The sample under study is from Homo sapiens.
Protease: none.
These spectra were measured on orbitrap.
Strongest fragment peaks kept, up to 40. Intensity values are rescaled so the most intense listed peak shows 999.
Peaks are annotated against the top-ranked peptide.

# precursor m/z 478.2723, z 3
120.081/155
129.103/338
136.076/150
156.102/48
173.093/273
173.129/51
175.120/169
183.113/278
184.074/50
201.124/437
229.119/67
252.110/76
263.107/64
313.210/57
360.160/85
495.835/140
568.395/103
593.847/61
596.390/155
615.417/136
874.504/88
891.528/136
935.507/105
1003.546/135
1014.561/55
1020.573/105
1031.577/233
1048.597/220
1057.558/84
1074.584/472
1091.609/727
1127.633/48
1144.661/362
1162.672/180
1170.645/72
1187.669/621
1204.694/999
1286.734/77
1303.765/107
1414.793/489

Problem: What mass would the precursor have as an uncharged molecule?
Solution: Multiplying (m/z − 1.00728) by 3 gives a neutral mass of 1431.795 Da.

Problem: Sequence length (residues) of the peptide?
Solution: 11 residues.

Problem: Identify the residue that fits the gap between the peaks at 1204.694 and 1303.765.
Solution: The difference is 99.071, which corresponds to valine (V), residue mass 99.068.

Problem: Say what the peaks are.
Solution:
175.120	y1
615.417	y4
891.528	y6
1020.573	y7
1091.609	y8
1204.694	y9
1303.765	y10
229.119	b2
874.504	y6-17
1003.546	y7-17
1074.584	y8-17
1187.669	y9-17
593.847	y9-18^2+
1286.734	y10-17
201.124	a2
313.210	int(RR)
120.081	F immonium

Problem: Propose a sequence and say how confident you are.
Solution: EVLAEFERRKR [secure]

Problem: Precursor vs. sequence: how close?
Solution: The expected m/z is 478.2722, making the error +0.3 ppm.

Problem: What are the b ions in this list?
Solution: b2.

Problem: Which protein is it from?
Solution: U4/U6 small nuclear ribonucleoprotein Prp4 (PRPF4, O43172), residues 85 to 95.